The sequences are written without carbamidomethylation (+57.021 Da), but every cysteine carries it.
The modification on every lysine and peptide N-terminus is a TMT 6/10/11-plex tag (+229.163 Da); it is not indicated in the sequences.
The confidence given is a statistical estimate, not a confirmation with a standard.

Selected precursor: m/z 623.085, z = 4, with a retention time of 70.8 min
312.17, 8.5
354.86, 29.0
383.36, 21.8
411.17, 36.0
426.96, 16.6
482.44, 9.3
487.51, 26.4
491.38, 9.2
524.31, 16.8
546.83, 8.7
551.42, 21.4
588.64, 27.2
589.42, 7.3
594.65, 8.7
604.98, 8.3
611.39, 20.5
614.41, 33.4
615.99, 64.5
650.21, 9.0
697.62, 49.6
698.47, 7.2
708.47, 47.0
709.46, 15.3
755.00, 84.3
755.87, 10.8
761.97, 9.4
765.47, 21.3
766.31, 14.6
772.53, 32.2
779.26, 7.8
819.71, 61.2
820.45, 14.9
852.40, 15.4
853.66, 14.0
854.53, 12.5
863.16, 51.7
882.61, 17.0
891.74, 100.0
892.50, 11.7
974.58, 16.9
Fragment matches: y2 +HR 312.17, y3 +V 411.17, y4 +I 524.31, y5 +S 611.39, y6 +P 708.47, y6 2+ 354.86, y7 +G 765.47, y7 2+ 383.36, y8 +S 852.40, y8 2+ 426.96, y9 2+ +E 491.38, b4 2+ 487.51, b5 2+ +Q 551.42, b6 2+ +E 615.99, b7 2+ +Y 697.62, b8 2+ +D 755.00, b9 2+ +E 819.71, b10 2+ +S 863.16, b11 2+ +G 891.74, b16 3+ 772.53, y9-H2O 2+ 482.44, b11-H2O 2+ 882.61, b13-H2O 2+ 974.58, y6 M+1 709.46
Ranking:
- WISKQEYDESGPSIVHR (high)
Mods: only the fixed ones | Monoisotopic mass: 2488.3116 Da | Explained intensity: 79% | Bond coverage: 13 of 16 | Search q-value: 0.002 | Precursor neutral mass: 2488.311 Da | Specificity: one end was not made by the enzyme | Stretches of unproven order: W1-K4

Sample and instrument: In terms of species, the sample is from Homo sapiens. Sample details: fraction: 17. Enzyme used for proteolysis: trypsin. Measured on Orbitrap Fusion Lumos (CID). Expect fragment mass errors of up to 0.5 m/z.